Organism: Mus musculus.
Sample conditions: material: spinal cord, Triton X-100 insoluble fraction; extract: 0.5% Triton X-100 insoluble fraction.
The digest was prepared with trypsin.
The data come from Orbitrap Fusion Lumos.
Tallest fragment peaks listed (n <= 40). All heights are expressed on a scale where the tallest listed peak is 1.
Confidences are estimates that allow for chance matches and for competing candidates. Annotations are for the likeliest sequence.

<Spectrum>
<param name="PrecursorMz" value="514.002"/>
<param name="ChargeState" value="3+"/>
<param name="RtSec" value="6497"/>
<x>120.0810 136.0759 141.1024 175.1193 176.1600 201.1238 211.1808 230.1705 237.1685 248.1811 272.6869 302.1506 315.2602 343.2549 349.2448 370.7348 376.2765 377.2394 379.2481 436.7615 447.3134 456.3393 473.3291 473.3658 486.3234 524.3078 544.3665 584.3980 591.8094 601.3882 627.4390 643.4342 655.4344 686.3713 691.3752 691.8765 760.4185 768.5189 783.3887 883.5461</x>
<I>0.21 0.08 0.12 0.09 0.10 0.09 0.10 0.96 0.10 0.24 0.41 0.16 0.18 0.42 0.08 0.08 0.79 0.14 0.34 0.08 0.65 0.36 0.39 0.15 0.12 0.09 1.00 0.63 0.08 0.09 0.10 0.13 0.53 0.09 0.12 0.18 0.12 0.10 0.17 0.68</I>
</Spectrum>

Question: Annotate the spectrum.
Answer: 230.1705 (tag ion) | 272.6869 (y3^2+) | 315.2602 (a1) | 343.2549 (b1) | 376.2765 (y1) | 447.3134 (y2) | 456.3393 (b2) | 544.3665 (y3) | 584.3980 (b3) | 627.4390 (a4) | 655.4344 (b4) | 768.5189 (b5) | 883.5461 (b6)

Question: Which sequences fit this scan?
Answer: [+229.1629]-ILQALDLPAK[+229.1629]
ID confidence: 99%

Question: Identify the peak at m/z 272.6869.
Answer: The peak at m/z 272.6869 is assigned to y3^2+, which represents the last 3 residues (PAK), charge 2+.

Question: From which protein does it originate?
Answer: Synaptotagmin-3 (Syt3, O35681), residues 317 to 326 (not unique: other genes encoding it, 1).

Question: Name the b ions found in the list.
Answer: b1, b2, b3, b4, b5 and b6.